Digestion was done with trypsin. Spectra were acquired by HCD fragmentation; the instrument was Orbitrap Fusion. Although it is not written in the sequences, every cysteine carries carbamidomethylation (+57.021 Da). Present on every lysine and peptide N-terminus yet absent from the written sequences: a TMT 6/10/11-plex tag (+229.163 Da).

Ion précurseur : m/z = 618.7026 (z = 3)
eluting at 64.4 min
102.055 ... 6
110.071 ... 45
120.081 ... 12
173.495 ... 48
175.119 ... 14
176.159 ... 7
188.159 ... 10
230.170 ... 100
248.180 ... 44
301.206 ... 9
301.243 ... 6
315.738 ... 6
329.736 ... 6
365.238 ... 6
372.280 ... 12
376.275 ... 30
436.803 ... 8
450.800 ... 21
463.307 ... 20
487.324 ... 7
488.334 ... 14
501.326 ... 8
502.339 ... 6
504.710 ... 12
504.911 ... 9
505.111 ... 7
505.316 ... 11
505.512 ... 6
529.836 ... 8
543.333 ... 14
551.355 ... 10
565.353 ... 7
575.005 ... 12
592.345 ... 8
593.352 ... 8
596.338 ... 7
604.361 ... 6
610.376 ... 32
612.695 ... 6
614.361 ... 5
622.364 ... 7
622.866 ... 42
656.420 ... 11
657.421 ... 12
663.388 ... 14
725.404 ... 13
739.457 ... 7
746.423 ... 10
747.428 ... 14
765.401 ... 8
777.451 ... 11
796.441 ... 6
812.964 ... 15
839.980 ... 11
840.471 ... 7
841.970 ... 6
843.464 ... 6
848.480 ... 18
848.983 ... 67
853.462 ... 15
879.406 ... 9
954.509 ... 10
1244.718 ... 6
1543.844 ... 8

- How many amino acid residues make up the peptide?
  Residues: 11.

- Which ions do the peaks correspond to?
  102.055 imm. E; 120.081 imm. F; 230.170 cleaved tag; 301.206 b1; 329.736 b2++; 376.275 y1; 450.800 b4++; 463.307 y2; 501.326 b5++; 529.836 b6++; 565.353 b7++; 593.352 y3-NH3; 610.376 y3; 612.695 precursor-H2O+++; 622.866 b8++; 725.404 y4; 777.451 y10++; 796.441 y5; 853.462 y6; 954.509 y7; 1244.718 b8

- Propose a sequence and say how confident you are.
  1. AKIETGADFSK [99%]